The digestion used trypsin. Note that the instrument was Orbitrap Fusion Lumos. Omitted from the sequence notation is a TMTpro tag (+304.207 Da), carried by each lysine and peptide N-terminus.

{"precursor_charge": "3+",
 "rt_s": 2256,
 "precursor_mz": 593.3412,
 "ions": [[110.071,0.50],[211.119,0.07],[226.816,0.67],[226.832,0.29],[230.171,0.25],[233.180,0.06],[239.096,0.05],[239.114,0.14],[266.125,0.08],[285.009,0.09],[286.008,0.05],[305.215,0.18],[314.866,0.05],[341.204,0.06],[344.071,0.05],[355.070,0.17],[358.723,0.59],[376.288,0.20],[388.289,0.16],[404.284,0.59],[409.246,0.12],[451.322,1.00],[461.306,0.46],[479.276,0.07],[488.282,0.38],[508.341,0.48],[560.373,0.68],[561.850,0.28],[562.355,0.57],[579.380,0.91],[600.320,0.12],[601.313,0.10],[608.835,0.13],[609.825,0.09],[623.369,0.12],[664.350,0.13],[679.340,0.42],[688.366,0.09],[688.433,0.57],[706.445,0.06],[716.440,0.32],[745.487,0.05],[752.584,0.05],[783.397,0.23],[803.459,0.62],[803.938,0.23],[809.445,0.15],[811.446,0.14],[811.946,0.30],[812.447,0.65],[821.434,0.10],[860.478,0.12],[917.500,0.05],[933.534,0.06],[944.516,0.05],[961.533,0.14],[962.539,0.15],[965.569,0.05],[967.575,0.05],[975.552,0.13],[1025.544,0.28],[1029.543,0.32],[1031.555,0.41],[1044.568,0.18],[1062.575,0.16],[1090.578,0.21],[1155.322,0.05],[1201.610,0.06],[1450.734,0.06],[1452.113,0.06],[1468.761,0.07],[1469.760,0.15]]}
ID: VGVQN(+0.98)GTTHQK (confidence 99%)
Calculated monoisotopic mass: 1776.9979 Da; Explained intensity: 58%; Backbone bonds with an ion: 10 of 10; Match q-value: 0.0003; Neutral mass: 1777.002 Da; Residues the ladder does not order: none
Assigned peaks:
110.071: imm(H)
211.119: internal TH-CO
239.114: internal TH
266.125: internal HQ
305.215: intact tag
358.723: y3(2+)
376.288: a1
404.284: b1
409.246: y4(2+)
451.322: y1
461.306: b2
479.276: y6-H2O(2+)
488.282: y6(2+)
560.373: b3
562.355: y2-NH3
579.380: y2
600.320: b9(2+)
601.313: y8-NH3(2+)
609.825: y8(2+)
664.350: b10(2+)
688.433: b4
716.440: y3
803.459: b5
860.478: b6
933.534: a7
961.533: b7
962.539: b7 isotope
975.552: y6
1044.568: b8-H2O
1062.575: b8
1090.578: y7
1201.610: y8-NH3